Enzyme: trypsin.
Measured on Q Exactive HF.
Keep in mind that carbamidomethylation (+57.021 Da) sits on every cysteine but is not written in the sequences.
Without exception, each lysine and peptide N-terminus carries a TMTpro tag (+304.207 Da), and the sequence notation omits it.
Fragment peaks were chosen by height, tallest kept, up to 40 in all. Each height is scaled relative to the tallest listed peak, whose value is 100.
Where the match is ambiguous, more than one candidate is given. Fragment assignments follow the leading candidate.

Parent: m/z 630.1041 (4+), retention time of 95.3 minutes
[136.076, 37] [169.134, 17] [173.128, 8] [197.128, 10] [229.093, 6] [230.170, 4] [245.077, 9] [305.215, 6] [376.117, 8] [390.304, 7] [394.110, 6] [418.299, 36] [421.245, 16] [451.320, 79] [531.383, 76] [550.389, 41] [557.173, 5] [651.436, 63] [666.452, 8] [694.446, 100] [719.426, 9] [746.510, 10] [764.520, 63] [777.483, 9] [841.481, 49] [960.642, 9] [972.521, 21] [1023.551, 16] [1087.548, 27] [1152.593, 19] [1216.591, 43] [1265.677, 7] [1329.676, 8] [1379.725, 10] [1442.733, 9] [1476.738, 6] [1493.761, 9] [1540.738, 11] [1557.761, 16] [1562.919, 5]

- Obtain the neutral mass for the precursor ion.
  The neutral mass is 2516.387 Da, from (m/z − 1.00728) × 4.

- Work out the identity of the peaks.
  136.08 → imm. Y
169.13 → int(PV-CO)
197.13 → int(PV)
229.09 → int(NN)
245.08 → int(DE)
305.22 → whole tag
376.12 → int(MDE)
390.30 → a1
394.11 → int(M(ox)MD)
418.30 → b1
451.32 → y1
531.38 → b2
550.39 → y2
557.17 → int(YM(ox)MD)
651.44 → y3
666.45 → a3
694.45 → b3
746.51 → y4-H2O
764.52 → y4
777.48 → b4-CH4SO
841.48 → b4
960.64 → y6
972.52 → b5
1023.55 → b6-CH4SO
1087.55 → b6
1152.59 → b7-CH4SO
1216.59 → b7
1265.68 → b8-CH4SO
1329.68 → b8
1379.73 → b9-CH4SO
1493.76 → b10-CH4SO
1540.74 → b10-NH3
1557.76 → b10

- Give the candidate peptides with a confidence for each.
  {"ILYM(ox)MDEINNPVLTVK": "confident"}

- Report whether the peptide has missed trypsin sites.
  It has none.

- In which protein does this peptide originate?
  Cytochrome c oxidase subunit 2 (Mt-co2, P00406), residues 83 to 98 (shared; other genes: 1).

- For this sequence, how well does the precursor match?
  The error is -0.3 ppm, given a calculated m/z of 630.1043.

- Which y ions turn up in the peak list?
  y1, y2, y3, y4 and y6.